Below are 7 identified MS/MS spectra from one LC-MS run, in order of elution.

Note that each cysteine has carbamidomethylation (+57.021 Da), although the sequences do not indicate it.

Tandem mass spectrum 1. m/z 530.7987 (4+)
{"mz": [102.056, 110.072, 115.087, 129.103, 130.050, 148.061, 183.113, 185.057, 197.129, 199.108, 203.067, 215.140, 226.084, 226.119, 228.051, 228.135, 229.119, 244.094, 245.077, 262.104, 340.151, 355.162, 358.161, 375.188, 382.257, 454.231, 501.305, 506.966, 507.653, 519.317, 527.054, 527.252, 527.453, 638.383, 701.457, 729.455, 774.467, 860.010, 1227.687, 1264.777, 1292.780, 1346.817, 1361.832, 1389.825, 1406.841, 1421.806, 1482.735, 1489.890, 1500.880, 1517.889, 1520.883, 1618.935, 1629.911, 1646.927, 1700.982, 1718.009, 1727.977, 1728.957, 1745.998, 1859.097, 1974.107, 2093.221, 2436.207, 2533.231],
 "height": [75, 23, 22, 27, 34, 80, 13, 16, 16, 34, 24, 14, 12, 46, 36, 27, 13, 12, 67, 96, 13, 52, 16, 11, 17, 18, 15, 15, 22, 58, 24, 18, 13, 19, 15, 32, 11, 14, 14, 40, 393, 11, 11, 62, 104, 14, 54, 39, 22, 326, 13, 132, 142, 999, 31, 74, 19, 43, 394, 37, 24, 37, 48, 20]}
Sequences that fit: {"RPKHPIKHQGLPQEVLNE": "99%"}
Matched intensity: 82%
Backbone bonds with an ion: 10 of 17
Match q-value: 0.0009
From protein: Alpha-S1-casein (CSN1S1, P02662)
Ions assigned: b14 = 1646.927; b15 = 1745.998; b11 = 1292.780; b13 = 1517.889; b14-NH3 = 1629.911; a14 = 1618.935; y2 = 262.104; y1 = 148.061; imm. E = 102.056; a15 = 1718.009; y2-NH3 = 245.077; b12 = 1389.825; b4 = 519.317; int PQE = 355.162; int PQ = 226.119; b15-NH3 = 1728.957; a11 = 1264.777; a13 = 1489.890; b16 = 1859.097; y1-H2O = 130.050; b6 = 729.455; int LN = 228.135; imm. H = 110.072; b11-NH3^2+ = 638.383; b15-H2O = 1727.977; int PQEV = 454.231; b3 = 382.257; y3-NH3 = 358.161; a6 = 701.457; b4-H2O = 501.305; int EV = 229.119; y2-H2O = 244.094; y3 = 375.188; a12 = 1361.832

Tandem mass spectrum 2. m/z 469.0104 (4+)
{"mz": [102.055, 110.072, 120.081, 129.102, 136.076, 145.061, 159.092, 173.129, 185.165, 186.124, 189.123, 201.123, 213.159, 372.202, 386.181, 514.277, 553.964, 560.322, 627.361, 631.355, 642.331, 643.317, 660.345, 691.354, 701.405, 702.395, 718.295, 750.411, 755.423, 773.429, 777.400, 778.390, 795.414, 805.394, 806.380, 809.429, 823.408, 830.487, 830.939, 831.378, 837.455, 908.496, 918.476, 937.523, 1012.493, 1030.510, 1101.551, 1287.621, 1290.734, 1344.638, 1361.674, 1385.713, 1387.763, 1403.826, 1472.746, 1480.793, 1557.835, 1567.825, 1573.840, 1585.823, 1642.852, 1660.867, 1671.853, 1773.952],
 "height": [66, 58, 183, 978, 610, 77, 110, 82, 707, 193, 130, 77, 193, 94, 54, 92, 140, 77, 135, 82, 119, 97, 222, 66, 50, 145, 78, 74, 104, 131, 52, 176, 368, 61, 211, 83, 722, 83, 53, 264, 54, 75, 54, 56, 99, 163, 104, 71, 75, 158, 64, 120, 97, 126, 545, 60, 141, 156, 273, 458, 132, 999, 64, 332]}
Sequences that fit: {"VLSGEDKSNIKAAWGKIG": "99%"}
Matched intensity: 31%
Backbone bonds with an ion: 9 of 17
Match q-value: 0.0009
Ions assigned: y16 = 1660.867; a2 = 185.165; y17 = 1773.952; y15 = 1573.840; b2 = 213.159; y7 = 702.395; y16-H2O = 1642.852; y2 = 189.123; imm. W = 159.092; y13 = 1387.763; int WGK = 372.202; y8 = 830.487; y6 = 631.355; y5 = 560.322; imm. E = 102.055; int AAWG = 386.181; y16^2+ = 830.939

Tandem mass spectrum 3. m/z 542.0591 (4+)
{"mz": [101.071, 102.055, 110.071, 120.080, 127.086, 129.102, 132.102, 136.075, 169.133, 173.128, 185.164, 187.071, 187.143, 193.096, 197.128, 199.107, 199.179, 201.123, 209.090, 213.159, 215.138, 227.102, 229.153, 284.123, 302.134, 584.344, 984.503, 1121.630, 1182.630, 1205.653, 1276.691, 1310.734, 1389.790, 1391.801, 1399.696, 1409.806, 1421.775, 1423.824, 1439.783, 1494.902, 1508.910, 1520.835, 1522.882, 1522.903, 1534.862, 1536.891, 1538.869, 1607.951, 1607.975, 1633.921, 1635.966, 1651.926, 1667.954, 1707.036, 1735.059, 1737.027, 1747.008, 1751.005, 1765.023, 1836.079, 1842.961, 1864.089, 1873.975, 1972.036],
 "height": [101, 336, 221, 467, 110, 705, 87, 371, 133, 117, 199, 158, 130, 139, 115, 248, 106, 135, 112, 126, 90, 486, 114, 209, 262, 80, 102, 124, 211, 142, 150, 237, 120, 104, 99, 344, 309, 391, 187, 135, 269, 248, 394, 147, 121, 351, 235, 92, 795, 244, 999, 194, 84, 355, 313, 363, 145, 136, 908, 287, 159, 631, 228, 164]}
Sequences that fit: {"VPETGRKDTVVKVLIVEPEG": "90%"}
Matched intensity: 37%
Backbone bonds with an ion: 9 of 19
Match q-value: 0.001
Ions assigned: b15 = 1635.966; a15 = 1607.975; b17 = 1864.089; a16 = 1707.036; b13 = 1409.806; imm. E = 102.055; b16 = 1735.059; a17 = 1836.079; y3 = 302.134; b12 = 1310.734; b11 = 1182.630; y3-H2O = 284.123; y2-H2O = 187.071; b14 = 1522.903; a14 = 1494.902; a2 = 169.133; b2 = 197.128; b13-H2O = 1391.801; b9 = 984.503

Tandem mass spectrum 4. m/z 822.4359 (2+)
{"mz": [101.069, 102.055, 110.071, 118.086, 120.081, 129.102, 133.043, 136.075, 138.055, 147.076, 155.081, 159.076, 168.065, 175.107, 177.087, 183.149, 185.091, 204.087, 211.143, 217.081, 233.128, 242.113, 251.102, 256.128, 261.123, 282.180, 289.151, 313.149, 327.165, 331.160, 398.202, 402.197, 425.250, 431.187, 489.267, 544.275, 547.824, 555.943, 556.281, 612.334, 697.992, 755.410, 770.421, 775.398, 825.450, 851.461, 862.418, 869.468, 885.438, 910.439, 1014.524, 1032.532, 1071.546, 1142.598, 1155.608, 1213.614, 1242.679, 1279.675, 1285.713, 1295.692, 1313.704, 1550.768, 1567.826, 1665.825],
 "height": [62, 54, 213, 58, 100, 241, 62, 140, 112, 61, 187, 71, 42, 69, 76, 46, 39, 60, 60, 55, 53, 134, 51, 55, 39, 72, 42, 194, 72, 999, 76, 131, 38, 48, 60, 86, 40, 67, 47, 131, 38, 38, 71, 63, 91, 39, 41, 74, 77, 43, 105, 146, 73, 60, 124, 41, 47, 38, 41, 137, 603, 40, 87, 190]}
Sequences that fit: {"SAKTTPPSVYPLAPGSA": "90%"}
Matched intensity: 60%
Backbone bonds with an ion: 7 of 16
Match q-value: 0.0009
Ions assigned: y4 = 331.160; b13 = 1313.704; y4-H2O = 313.149; int PG = 155.081; b10 = 1032.532; imm. Y = 136.075; b13-H2O = 1295.692; int PGS = 242.113; y7 = 612.334; y5 = 402.197; y12 = 1155.608; b10-H2O = 1014.524; int PPSVY = 544.275; y2 = 177.087; b9 = 869.468; int PLA = 282.180; b2 = 159.076; y8 = 775.398; int PL = 211.143; b5 = 489.267; int YP-CO = 233.128; b12 = 1242.679; int PL-CO = 183.149; a13 = 1285.713; int PS = 185.091; int YP = 261.123; b9-H2O = 851.461

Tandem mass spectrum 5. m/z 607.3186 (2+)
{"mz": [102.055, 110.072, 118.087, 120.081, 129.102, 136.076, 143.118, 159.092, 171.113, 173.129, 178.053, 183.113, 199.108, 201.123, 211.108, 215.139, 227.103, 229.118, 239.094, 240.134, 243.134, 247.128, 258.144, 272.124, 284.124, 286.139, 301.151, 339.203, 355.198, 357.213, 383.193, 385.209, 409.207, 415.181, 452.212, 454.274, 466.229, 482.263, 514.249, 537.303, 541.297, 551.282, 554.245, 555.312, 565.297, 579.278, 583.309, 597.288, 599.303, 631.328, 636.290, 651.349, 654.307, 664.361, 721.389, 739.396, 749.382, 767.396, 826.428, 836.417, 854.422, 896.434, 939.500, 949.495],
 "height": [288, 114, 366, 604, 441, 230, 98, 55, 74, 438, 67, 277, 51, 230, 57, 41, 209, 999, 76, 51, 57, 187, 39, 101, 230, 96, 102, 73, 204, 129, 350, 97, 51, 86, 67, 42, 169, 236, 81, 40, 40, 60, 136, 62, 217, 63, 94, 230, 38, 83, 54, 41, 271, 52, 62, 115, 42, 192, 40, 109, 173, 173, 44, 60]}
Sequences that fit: {"SLPEGVVDGIEV": "90%"}
Matched intensity: 56%
Backbone bonds with an ion: 5 of 11
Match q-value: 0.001
From protein: Inter-alpha-trypsin inhibitor heavy chain H3 (Itih3, Q61704)
Ions assigned: y2-H2O = 229.118; a2 = 173.129; y1 = 118.087; int PEGV = 383.193; imm. E = 102.055; b2-H2O = 183.113; int PEGVV = 482.263; int PEGVVD = 597.288; b2 = 201.123; int PEG = 284.124; b6-H2O = 565.297; y2 = 247.128; b9 = 854.422; b5-H2O = 466.229; b9-H2O = 836.417; int VDG = 272.124; int EGVV = 385.209; int EGV = 286.139; b6 = 583.309; int DGIE = 415.181; y6 = 631.328; y5-H2O = 514.249; a6 = 555.312; b10-H2O = 949.495; b7-H2O = 664.361; b4-H2O = 409.207; a9 = 826.428

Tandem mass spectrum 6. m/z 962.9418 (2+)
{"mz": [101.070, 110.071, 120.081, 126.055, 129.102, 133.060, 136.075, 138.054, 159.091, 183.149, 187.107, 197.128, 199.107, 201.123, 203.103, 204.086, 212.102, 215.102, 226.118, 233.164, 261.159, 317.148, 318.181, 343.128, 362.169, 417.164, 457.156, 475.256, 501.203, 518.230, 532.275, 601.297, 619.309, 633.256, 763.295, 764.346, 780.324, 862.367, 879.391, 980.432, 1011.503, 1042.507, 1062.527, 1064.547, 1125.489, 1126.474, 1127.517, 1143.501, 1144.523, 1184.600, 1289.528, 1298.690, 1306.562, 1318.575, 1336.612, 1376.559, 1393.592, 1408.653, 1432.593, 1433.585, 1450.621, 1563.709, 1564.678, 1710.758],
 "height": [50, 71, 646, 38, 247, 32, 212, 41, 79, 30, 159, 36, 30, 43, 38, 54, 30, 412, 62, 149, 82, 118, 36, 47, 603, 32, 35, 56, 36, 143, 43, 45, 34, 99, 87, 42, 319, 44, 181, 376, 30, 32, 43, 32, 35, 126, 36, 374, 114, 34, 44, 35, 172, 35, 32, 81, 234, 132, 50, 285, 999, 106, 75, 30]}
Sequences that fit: {"DVFIGSYYTVFDRDNN": "99%"}
Matched intensity: 79%
Backbone bonds with an ion: 12 of 15
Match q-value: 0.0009
From protein: Cathepsin D (Ctsd, P18242)
Ions assigned: y12 = 1450.621; imm. F = 120.081; b3 = 362.169; b2 = 215.102; y8 = 980.432; y9 = 1143.501; y6 = 780.324; y12-NH3 = 1433.585; y11 = 1393.592; imm. Y = 136.075; y7 = 879.391; y10 = 1306.562; a2 = 187.107; int FI-CO = 233.164; y4 = 518.230; y9-NH3 = 1126.474; y13 = 1563.709; y5 = 633.256; y6-NH3 = 763.295; int FI = 261.159; y11-NH3 = 1376.559; b4 = 475.256; y12-H2O = 1432.593; b6-H2O = 601.297; y10-NH3 = 1289.528; y7-NH3 = 862.367; b5 = 532.275; int TV = 201.123; y4-NH3 = 501.203; int FIG = 318.181; y9-H2O = 1125.489; b6 = 619.309; y1 = 133.060; y14 = 1710.758

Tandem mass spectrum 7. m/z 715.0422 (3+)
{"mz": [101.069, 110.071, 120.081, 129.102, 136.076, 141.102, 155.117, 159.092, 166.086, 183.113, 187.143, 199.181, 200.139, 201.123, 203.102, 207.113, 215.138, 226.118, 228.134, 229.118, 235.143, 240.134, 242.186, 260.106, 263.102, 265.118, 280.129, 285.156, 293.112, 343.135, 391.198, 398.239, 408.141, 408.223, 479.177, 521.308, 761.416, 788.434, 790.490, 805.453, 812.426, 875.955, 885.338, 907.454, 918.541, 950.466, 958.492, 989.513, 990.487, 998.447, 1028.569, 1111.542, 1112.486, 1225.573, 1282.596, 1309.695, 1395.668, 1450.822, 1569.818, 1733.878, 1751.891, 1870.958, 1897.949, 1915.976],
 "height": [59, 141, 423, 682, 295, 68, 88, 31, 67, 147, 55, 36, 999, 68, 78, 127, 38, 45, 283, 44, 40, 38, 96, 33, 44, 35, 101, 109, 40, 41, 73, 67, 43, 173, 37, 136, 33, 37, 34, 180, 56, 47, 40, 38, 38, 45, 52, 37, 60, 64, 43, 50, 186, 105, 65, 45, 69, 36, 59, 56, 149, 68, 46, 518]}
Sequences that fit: {"NIYEDAKYDIIGNILKNF": "99%"}
Matched intensity: 62%
Backbone bonds with an ion: 10 of 17
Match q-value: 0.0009
From protein: Neutrophilic granule protein (Ngp, O08692)
Ions assigned: a2 = 200.139; y16 = 1915.976; imm. F = 120.081; imm. Y = 136.076; b2 = 228.134; b9 = 1112.486; y7 = 805.453; y3 = 408.223; y4 = 521.308; int IGN = 285.156; b10 = 1225.573; y2 = 280.129; int LK = 242.186; b3 = 391.198; b12 = 1395.668; int DI-CO = 201.123; int IIGN = 398.239; y1 = 166.086; y16^2+ = 958.492; y16-H2O = 1897.949; int DI = 229.118; y2-NH3 = 263.102; int YED = 408.141; int YE = 293.112; y8 = 918.541; y7-NH3 = 788.434; b17^2+ = 989.513; int YEDA = 479.177; int YE-CO = 265.118

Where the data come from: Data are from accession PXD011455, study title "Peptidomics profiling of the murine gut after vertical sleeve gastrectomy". Taxonomy: Mus musculus. Sample details: extract: 80% acetonitrile supernatant, HLB solid phase extraction, reduced and alkylated peptides. Which protease was used? None; the peptides were measured undigested. Instrument = Q Exactive.